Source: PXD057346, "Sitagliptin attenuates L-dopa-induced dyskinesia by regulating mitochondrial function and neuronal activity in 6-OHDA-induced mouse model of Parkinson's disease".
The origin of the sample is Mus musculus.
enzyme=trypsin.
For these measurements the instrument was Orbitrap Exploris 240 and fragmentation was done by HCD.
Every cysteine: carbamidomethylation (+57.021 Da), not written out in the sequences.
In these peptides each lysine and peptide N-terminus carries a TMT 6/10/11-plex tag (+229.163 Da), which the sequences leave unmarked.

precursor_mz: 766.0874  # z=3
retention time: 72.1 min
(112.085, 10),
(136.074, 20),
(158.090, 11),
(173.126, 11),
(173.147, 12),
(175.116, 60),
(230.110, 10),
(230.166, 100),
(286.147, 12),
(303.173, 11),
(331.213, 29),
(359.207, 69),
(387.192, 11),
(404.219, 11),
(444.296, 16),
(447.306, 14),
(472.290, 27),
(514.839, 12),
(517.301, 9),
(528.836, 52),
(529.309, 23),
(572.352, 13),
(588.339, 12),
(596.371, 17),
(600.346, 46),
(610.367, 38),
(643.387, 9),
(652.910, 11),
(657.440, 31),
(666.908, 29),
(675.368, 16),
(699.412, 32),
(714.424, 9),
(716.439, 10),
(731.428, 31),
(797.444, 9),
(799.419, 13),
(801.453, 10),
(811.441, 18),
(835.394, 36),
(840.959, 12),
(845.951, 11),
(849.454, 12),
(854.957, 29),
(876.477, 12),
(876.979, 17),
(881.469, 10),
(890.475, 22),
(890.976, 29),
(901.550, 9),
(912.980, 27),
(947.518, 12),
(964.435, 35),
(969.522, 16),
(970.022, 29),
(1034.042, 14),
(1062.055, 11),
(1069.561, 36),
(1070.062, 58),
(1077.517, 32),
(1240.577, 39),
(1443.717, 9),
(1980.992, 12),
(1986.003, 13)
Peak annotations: [(175.116, "y1"), (303.173, "y2"), (404.219, "y3"), (517.301, "y4"), (588.339, "y5"), (675.368, "y6"), (835.394, "y7"), (964.435, "y8"), (1077.517, "y9"), (1240.577, "y10"), (799.419, "y11++"), (912.980, "y14++"), (969.522, "y15++"), (359.207, "b1"), (472.290, "b2"), (529.309, "b3"), (600.346, "b4"), (699.412, "b5"), (528.836, "b6++"), (610.367, "b7++"), (666.908, "b8++"), (731.428, "b9++"), (811.441, "b10++"), (854.957, "b11++"), (890.475, "b12++"), (158.090, "y1-NH3"), (286.147, "y2-NH3"), (387.192, "y3-NH3"), (845.951, "b11-H2O++"), (881.469, "b12-H2O++"), (331.213, "a1"), (444.296, "a2"), (572.352, "a4"), (230.110, "TQ internal"), (112.085, "immonium R-NH3"), (136.074, "immonium Y"), (230.166, "cleaved tag"), (890.976, "b12++ isotope"), (970.022, "y15++ isotope")]
Proposed peptide: EIGAVKYLECSALTQR
Certainty: confident, 99%
Modifications: only the fixed ones
Formula: C95[13C]8H172N24[15N]2O30S
Mass error: -11.3 ppm
Share of listed intensity explained: 73%
Bond coverage: 15 of 15
Neutral mass: 2295.240 Da